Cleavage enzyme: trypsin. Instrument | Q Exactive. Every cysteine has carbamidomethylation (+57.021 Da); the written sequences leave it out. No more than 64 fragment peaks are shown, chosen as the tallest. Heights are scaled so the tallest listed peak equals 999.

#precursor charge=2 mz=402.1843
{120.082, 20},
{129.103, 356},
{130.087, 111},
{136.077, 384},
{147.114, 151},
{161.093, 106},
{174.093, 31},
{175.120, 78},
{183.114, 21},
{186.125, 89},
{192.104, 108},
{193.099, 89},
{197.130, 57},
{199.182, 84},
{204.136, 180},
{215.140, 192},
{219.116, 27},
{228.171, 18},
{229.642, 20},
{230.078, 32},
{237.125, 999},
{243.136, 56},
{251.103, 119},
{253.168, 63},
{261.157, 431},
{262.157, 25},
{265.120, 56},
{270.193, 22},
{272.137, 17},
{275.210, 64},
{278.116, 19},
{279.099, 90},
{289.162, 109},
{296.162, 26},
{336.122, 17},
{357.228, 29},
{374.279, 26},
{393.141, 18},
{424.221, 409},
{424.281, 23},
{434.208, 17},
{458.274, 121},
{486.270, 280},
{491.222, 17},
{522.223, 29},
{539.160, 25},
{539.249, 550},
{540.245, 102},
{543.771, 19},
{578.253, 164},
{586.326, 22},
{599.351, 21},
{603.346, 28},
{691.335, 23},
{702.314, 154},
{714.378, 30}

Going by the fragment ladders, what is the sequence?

At charge 2+, a precursor m/z of 402.1843 gives a neutral mass of 802.354 Da.

y ladder, starting at 19.018 for water plus a proton, read from the C-terminus:
y1 147.114: +128.096 = K
y2 204.136: +57.022 = G
y3 261.157: +57.021 = G
y4 424.221: +163.064 = Y
y5 539.249: +115.028 = D
y6 702.314: +163.065 = Y
Final y -> MH+: 101.05 = T

Match = TYDYGGK, mass (calc.) = 802.350 Da.

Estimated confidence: 99%
What each peak is: y(1) +K (147.114), y(2) +G (204.136), y(3) +G (261.157), y(4) +Y (424.221), y(5) +D (539.249), y(6) +Y (702.314), b(2) +TY (265.120), y(1)-H2O (129.103), y(1)-NH3 (130.087), y(2)-H2O (186.125), y(5)-NH3 (522.223), a(2) (237.125), int YD-CO (251.103), int YGG (278.116), int YD (279.099), int DYG (336.122), int DYGG (393.141), imm Y (136.077)